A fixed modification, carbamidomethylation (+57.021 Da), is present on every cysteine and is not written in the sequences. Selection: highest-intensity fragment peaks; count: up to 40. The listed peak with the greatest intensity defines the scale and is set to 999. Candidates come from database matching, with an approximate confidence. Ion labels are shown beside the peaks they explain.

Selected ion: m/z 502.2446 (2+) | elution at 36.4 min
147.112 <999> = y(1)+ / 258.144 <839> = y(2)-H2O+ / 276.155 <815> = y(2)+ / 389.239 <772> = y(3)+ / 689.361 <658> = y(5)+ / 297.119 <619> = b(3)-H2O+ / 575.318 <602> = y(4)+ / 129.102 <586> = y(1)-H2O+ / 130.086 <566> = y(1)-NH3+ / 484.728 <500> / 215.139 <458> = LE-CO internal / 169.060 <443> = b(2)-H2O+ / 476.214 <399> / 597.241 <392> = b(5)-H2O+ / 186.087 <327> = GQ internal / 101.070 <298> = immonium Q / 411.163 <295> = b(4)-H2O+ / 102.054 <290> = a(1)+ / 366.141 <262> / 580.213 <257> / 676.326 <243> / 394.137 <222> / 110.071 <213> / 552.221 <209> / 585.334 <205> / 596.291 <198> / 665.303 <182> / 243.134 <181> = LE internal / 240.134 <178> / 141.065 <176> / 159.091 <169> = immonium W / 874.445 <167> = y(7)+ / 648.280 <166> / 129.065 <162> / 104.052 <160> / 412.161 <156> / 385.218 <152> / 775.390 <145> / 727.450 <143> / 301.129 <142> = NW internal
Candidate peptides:
* EGQNWLEK | 99%
Chemical formula: C44H66N12O15
Intensity explained: 69%
Cleavages seen: 6 of 7

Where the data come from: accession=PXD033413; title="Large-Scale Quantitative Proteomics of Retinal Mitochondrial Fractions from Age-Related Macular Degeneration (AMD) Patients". Species of origin: Homo sapiens. Enzymatic digestion was performed using trypsin. Data acquired on Orbitrap Fusion Lumos.